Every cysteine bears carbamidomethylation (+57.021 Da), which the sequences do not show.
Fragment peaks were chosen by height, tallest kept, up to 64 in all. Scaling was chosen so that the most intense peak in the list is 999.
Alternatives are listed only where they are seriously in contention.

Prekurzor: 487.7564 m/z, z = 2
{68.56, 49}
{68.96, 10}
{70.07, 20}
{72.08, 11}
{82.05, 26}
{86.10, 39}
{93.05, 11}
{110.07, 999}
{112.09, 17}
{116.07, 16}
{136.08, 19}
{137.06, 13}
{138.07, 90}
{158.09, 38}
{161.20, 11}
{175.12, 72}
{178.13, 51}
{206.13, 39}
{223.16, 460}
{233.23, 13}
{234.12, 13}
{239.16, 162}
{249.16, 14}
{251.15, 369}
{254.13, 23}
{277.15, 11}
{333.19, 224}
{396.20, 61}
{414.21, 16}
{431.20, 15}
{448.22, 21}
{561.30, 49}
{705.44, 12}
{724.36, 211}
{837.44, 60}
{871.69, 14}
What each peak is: imm L/I = 86.10, imm H = 110.07, imm R-NH3 = 112.09, imm Y = 136.08, y1-NH3 = 158.09, y1 = 175.12, a2 = 223.16, int(LY-CO) = 249.16, b2 = 251.15, int(LY) = 277.15, y3 = 333.19, b3-H2O = 396.20, b3 = 414.21, y4 = 448.22, y5 = 561.30, y6 = 724.36, y7 = 837.44
Best hit: HLYLDGTR - 0.99
Molecular formula: C43H67N13O13
Explained intensity: 82%
Bonds covered: 6 of 7
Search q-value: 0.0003
Organism: Chlamydomonas reinhardtii
Neutral mass: 973.498 Da

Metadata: The origin of the sample is Chlamydomonas reinhardtii. Proteolytic enzyme: trypsin. Acquired on Q Exactive.